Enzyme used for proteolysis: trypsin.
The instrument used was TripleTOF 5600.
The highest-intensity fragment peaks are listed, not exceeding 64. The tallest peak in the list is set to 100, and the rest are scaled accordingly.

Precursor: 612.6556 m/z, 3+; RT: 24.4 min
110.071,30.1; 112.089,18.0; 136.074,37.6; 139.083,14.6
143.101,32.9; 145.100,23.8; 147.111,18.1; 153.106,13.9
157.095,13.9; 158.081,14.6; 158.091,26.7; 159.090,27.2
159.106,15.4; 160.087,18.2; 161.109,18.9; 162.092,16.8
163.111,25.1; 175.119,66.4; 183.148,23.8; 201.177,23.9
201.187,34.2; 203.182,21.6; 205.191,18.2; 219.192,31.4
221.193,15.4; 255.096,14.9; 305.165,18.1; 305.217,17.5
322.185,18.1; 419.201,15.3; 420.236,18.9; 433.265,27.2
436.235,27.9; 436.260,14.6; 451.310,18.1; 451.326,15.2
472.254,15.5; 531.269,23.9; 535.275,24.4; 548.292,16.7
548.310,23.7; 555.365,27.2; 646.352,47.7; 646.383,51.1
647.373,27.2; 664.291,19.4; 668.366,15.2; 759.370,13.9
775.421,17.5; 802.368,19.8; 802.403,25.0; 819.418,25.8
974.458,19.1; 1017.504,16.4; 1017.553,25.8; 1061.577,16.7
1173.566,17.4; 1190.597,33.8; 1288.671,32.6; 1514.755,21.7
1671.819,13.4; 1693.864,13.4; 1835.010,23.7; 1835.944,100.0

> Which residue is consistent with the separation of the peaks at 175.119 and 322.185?
The gap comes to 147.066. The residue that fits is phenylalanine (F), residue mass 147.068.

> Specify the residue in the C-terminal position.
R (arginine).

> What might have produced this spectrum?
1. [iTRAQ8plex]-QDRDLEEPINFR	very high, 99%

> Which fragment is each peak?
y1-NH3 158.091, y1 175.119, y2-NH3 305.165, y2 322.185, y3-NH3 419.201, b1 433.265, y3 436.235, internal-PINF 472.254, b6++ 531.269, b2 548.292, y6 775.421, b4-NH3 802.403, b4 819.418, y8 1017.553, b7-NH3 1173.566, b7 1190.597, y10 1288.671, b10 1514.755, precursor 1835.944

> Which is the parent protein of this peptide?
Interleukin 1 receptor accessory protein (IL1RAP, A0ABI7YTU3), residues 245 to 256.

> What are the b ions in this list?
b1, b2, b4, b6, b7 and b10.